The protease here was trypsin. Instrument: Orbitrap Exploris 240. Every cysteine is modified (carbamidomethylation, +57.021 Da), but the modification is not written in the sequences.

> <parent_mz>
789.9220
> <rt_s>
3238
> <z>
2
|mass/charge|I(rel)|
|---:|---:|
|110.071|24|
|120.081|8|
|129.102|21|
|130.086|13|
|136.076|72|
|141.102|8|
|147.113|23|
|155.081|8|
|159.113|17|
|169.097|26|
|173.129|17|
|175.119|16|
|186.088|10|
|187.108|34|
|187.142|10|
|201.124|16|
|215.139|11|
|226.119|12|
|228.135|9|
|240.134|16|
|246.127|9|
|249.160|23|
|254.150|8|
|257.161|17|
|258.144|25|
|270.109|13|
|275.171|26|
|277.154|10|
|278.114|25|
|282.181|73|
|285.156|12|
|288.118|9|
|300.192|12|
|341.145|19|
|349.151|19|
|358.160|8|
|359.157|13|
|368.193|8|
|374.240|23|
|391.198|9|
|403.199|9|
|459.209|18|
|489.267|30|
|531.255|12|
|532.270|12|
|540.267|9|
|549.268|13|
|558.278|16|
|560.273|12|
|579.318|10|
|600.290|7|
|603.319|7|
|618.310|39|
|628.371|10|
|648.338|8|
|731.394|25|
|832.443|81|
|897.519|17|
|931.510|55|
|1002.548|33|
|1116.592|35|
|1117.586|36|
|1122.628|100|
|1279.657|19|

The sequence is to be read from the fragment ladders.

Precursor neutral mass is 1577.829 Da (m/z 789.9220, charge state 2+).

y-ion ladder, read starting at the C-terminus, from H2O plus a proton (19.018):
y1 147.113: +128.095 = K
y2 275.171: +128.058 = Q
y3 374.240: +99.069 = V
y4 489.267: +115.027 = D
y5 618.310: +129.043 = E
y6 731.394: +113.084 = L/I
y7 832.443: +101.049 = T
y8 931.510: +99.067 = V
y9 1002.548: +71.038 = A
y10 1116.592: +114.044 = N
y11 1279.657: +163.065 = Y
MH+ - last y ion: 299.18 = a gap that may be L/I + W (this step gives no order)

Take a proton (1.007) as the start and read the b series from the N-terminus:
b2 187.108: +186.101 = a gap that may be S + V (this step gives no order)
b3 300.192: +113.084 = L/I
b 648.338: +348.146 = a stretch of undetermined residues

The steps fix {186.101}LYNAVTLEDVQK, where a mass stands for residues that they leave open. L = Leu or Ile.

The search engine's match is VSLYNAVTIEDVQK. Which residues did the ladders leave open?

VS weighs 186.100, for the gap of 186.101.
The whole peptide comes to 1577.830 Da, against 1577.829 measured.

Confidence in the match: confident, 99%
Peak labels: 147.113 y1; 275.171 y2; 374.240 y3; 489.267 y4; 618.310 y5; 731.394 y6; 832.443 y7; 931.510 y8; 1002.548 y9; 1116.592 y10; 1279.657 y11; 187.108 b2; 300.192 b3; 648.338 b6; 129.102 y1-H2O; 130.086 y1-NH3; 257.161 y2-H2O; 258.144 y2-NH3; 169.097 b2-H2O; 282.181 b3-H2O; 560.273 b5-NH3; 159.113 a2; 173.129 internal-SL-CO; 186.088 internal-NA; 187.142 internal-TI-CO; 201.124 internal-SL; 215.139 internal-TI; 228.135 internal-VQ; 249.160 internal-LY-CO; 277.154 internal-LY; 278.114 internal-YN; 285.156 internal-NAV; 349.151 internal-YNA; 358.160 internal-IED; 391.198 internal-LYN; 459.209 internal-TIED; 136.076 immonium Y; 1117.586 y10 13C